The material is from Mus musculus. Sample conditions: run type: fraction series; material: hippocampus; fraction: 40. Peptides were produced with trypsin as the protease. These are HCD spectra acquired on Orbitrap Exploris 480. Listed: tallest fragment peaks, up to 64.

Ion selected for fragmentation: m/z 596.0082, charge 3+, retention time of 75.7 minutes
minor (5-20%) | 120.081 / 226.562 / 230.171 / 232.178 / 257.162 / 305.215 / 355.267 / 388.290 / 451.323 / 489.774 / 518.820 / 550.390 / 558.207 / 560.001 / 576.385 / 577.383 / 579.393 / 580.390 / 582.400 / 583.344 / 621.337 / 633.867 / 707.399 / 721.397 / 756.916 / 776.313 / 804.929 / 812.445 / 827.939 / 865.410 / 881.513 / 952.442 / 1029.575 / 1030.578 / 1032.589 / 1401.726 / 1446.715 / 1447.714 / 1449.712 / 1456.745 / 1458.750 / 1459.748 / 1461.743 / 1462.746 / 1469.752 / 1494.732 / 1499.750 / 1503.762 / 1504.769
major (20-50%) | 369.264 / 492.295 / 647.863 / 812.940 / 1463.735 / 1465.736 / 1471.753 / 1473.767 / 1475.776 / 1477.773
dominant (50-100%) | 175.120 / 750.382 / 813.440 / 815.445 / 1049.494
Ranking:
* (+304.21)-K(+304.21)PSDEEFAVR | 99%
PTMs: a TMTpro tag on the N-terminus and a TMTpro tag on K1
Chemical formula: C67[13C]14H130N16[15N]4O24
Mass error: +6.1 ppm
Matched intensity: 41%
Backbone bonds with an ion: 9 of 9
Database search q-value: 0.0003
Protein: Rho guanine nucleotide exchange factor 7 (Arhgef7, Q9ES28)
Position in protein: 671-680
Protein's organism: Mus musculus
Precursor neutral mass: 1785.003 Da
Peaks accounted for: 175.12 (y1 +R), 492.30 (y4 +FAV), 621.34 (y5 +E), 750.38 (y6 +E), 865.41 (y7 +D), 952.44 (y8 +S), 1049.49 (y9 +P), 369.26 (b1^2+ +(+304.21)-K(+304.21)), 518.82 (b4^2+ +PSD), 583.34 (b5^2+ +E), 647.86 (b6^2+ +E), 721.40 (b7^2+ +F), 756.92 (b8^2+ +A), 257.16 (y2-NH3), 558.21 (internal PSDEE), 120.08 (imm F), 305.22 (cleaved tag)